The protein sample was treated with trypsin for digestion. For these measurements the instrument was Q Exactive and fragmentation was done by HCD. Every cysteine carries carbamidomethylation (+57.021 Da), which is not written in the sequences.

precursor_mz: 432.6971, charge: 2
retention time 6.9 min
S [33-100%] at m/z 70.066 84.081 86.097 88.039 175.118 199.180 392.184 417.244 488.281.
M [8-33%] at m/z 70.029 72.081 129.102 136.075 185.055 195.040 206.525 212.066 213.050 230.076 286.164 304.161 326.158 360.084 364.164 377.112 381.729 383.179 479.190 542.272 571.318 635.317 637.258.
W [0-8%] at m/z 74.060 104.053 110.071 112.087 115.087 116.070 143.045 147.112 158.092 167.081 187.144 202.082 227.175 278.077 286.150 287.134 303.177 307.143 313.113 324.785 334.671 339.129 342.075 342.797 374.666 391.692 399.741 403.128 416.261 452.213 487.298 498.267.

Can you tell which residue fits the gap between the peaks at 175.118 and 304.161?
Delta = 129.043; match: glutamine (Q) with deamidation (residue mass 129.043).

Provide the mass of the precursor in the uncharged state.
863.380 Da, obtained as 2 × (m/z − 1.00728).

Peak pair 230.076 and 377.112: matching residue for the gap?
For a gap of 147.036, the match is methionine (M) with oxidation, with residue mass 147.035.

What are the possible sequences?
{"DNM(ox)ALQ(deam)R": "high, 99%"}

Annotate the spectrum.
175.12 = y1, 304.16 = y2, 417.24 = y3, 488.28 = y4, 635.32 = y5, 230.08 = b2, 377.11 = b3, 158.09 = y1-NH3, 286.15 = y2-H2O, 287.13 = y2-NH3, 571.32 = y5-CH4SO, 212.07 = b2-H2O, 213.05 = b2-NH3, 313.11 = b3-CH4SO, 360.08 = b3-NH3, 88.04 = a1, 202.08 = a2, 86.10 = immonium L/I, 104.05 = immonium M, 112.09 = immonium R-NH3

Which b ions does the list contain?
b2 and b3.

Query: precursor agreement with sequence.
By calculation the m/z is 432.6976, which means an error of -1.2 ppm.